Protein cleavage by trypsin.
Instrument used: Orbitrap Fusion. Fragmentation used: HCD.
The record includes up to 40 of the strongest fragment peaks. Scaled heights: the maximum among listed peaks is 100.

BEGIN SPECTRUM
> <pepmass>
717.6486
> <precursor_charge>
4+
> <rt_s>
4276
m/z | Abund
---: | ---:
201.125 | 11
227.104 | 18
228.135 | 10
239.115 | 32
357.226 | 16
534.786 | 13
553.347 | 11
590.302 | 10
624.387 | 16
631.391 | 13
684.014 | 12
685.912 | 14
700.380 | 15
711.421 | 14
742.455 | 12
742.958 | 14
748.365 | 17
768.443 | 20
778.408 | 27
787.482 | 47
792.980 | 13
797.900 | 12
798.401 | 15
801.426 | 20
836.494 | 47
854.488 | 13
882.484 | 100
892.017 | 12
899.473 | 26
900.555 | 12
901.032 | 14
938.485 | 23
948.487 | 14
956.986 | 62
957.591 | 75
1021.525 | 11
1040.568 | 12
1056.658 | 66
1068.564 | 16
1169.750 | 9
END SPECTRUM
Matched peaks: 201.125 [b2]; 228.135 [internal LN]; 357.226 [b3]; 534.786 [b10++]; 553.347 [b5]; 590.302 [b11-NH3++]; 624.387 [b6]; 631.391 [y5]; 685.912 [y13++]; 711.421 [b7]; 742.455 [y14++]; 742.958 [y14++ isotope]; 768.443 [b8]; 787.482 [y7]; 792.980 [y15++]; 797.900 [b15-NH3++]; 798.401 [b15-NH3++ isotope]; 836.494 [y16++]; 854.488 [a9]; 882.484 [b9]; 892.017 [y17-NH3++]; 957.591 [y9]; 1040.568 [a10]; 1056.658 [y10]; 1068.564 [b10]; 1169.750 [y11]
Peptide candidates:
1) SLRPVASGNWQSTLNSIVGLGVQSLKR - 0.99
Elemental formula: C125H211N39O38
Monoisotopic mass: 2866.5777 Da
Precursor error: -4.3 ppm
Bond coverage: 17 of 26
Neutral mass: 2866.565 Da
Order not shown by the fragments: S1-L2, P4-V5, N15-S16, G19-L20, G21-V22, Q23-R27